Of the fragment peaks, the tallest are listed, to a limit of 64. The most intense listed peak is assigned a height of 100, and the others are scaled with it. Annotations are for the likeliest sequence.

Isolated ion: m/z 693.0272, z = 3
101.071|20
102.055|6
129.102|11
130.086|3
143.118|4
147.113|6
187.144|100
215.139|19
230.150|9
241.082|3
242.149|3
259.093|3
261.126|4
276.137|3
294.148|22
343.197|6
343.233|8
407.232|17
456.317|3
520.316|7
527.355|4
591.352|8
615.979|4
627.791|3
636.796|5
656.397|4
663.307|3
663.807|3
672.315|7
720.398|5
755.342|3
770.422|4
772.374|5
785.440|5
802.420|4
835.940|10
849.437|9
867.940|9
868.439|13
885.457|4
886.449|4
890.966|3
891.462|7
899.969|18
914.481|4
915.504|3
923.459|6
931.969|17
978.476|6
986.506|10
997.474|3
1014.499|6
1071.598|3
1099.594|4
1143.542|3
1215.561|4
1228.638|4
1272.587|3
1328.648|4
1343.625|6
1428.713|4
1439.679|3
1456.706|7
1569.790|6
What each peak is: 147.113 -> y1+ | 294.148 -> y2+ | 407.232 -> y3+ | 520.316 -> y4+ | 591.352 -> y5+ | 720.398 -> y6+ | 849.437 -> y7+ | 978.476 -> y8+ | 802.420 -> y13++ | 867.940 -> y14++ | 931.969 -> y15++ | 215.139 -> b2+ | 343.197 -> b3+ | 986.506 -> b8+ | 1099.594 -> b9+ | 1228.638 -> b10+ | 129.102 -> y1-H2O+ | 130.086 -> y1-NH3+ | 230.150 -> y2-CH4SO+ | 276.137 -> y2-H2O+ | 343.233 -> y3-CH4SO+ | 456.317 -> y4-CH4SO+ | 527.355 -> y5-CH4SO+ | 656.397 -> y6-CH4SO+ | 785.440 -> y7-CH4SO+ | 914.481 -> y8-CH4SO+ | 770.422 -> y13-CH4SO++ | 835.940 -> y14-CH4SO++ | 899.969 -> y15-CH4SO++ | 923.459 -> y15-NH3++ | 187.144 -> a2+ | 1071.598 -> a9+ | 241.082 -> int EE-H2O | 242.149 -> int LQ | 259.093 -> int EE | 261.126 -> int IM[Oxidation] | 101.071 -> imm(Q) | 102.055 -> imm(E) | 868.439 -> y14++ 13C
Top candidate: TLQMLRENLEEEAIIM[Oxidation]K
Match probability: 0.99
Could also be: -
Modifications: oxidation on M16 | Elemental formula: C88H153N23O30S2 | Mass error: +0.1 ppm | Intensity explained: 79% | Source protein: NADH dehydrogenase [ubiquinone] 1 alpha subcomplex subunit 13 (NDUFA13, Q9P0J0) | Position in protein: 83-99 | Species: Homo sapiens | Observed mass: 2076.060 Da | Order taken from the database: T1-L2, L5-N8

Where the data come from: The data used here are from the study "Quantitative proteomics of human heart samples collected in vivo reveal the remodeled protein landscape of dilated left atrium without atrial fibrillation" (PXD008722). organism=Homo sapiens. Experimental condition: material: right atrium biopsy; clinical group: mitral valve regurgitation; fraction: 3. Digestion of the proteins employed trypsin. Tandem mass spectra were obtained on Q Exactive by means of HCD fragmentation.